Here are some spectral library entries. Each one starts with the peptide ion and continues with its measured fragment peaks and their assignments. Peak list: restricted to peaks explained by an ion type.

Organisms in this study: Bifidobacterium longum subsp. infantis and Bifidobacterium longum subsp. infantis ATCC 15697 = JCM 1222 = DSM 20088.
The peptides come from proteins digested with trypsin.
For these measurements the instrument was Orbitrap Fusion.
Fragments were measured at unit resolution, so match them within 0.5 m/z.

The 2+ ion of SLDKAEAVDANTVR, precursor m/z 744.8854
444.29  11.63 b4; 489.34  9.72 y4; 497.30  17.03 b5-18; 515.32  29.71 b5; 516.29  4.77 b5 M+1; 560.37  55.27 y5; 561.36  12.16 y5 M+1; 587.35  33.42 y11(2+); 644.40  24.62 b6; 644.91  27.59 y12(2+);
675.40  65.87 y6; 676.43  13.38 y6 M+1; 715.45  22.01 b7; 716.44  6.13 b7 M+1; 735.92  15.04 p-18(2+); 774.49  39.21 y7; 775.49  13.49 y7 M+1; 814.50  29.13 b8; 815.51  8.16 b8 M+1; 845.52  73.49 y8;
846.50  23.17 y8 M+1; 929.48  33.18 b9; 930.50  12.04 b9 M+1; 956.53  6.85 y9-18; 974.55  89.70 y9; 975.55  38.38 y9 M+1; 1000.55  4.88 b10; 1045.55  100.00 y10; 1046.57  45.21 y10 M+1; 1314.71  5.82 b13
P(correct): 0.99

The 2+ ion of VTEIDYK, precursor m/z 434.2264
173.12  12.24 a2; 183.12  3.21 b2-18; 201.16  22.55 b2; 292.21  2.11 y2-18; 310.22  45.19 y2; 312.19  7.33 b3-18; 330.24  2.51 b3; 384.75  2.44 y6(2+); 538.35  13.38 y4; 539.34  3.99 y4 M+1;
540.31  7.62 b5-18; 558.33  30.37 b5; 559.35  7.28 b5 M+1; 667.41  100.00 y5; 668.39  31.20 y5 M+1; 768.43  25.15 y6; 769.43  9.75 y6 M+1
P(correct): 0.99